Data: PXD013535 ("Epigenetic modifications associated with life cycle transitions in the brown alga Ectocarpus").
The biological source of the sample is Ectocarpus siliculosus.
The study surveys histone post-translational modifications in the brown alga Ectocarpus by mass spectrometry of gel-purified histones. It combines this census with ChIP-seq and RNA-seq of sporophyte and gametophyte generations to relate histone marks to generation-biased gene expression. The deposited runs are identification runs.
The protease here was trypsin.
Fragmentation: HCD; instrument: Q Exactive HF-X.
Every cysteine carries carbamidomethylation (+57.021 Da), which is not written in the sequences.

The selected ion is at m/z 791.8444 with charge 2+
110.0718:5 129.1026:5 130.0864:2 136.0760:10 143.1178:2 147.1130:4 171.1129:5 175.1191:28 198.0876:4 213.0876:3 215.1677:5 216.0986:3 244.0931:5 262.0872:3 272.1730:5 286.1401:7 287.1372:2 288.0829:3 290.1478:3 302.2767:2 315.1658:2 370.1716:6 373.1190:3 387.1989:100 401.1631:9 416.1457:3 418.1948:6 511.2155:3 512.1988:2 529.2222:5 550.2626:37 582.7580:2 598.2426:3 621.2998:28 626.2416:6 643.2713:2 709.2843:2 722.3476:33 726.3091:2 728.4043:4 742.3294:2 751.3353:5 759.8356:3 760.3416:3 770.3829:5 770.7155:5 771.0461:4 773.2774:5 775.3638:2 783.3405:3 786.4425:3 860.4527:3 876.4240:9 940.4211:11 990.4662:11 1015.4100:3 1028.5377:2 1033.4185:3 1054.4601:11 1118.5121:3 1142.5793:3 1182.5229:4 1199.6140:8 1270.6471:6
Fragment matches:
136.0760 → imm Y
143.1178 → a2
171.1129 → b2
175.1191 → y1
213.0876 → internal PD
216.0986 → internal DQ-CO
244.0931 → internal DQ
262.0872 → internal NM[+15.9949]
286.1401 → b3
288.0829 → internal GDD
290.1478 → y2
370.1716 → y3-NH3
387.1989 → y3
401.1631 → b4
511.2155 → b5-H2O
512.1988 → b5-NH3
529.2222 → b5
550.2626 → y4
582.7580 → y10-H2O++
621.2998 → y5
626.2416 → b6-NH3
643.2713 → b6
722.3476 → y6
726.3091 → b7-CH4SO
773.2774 → b7-NH3
876.4240 → y8-CH4SO
940.4211 → y8
990.4662 → y9-CH4SO
1015.4100 → b10-H2O
1033.4185 → b10
1054.4601 → y9
1182.5229 → y10
Hits: {"LGDDQNM[+15.9949]ATAYPDR": "99%"}
Monoisotopic mass: 1581.6729 Da; Error: +0.8 ppm; Bond coverage: 11 of 13; Protein: Uncharacterized protein (Esi_0023_0184, D8LJ18); Residues: 4-17; Residues whose order the peaks leave open: L1-G2, M7-A8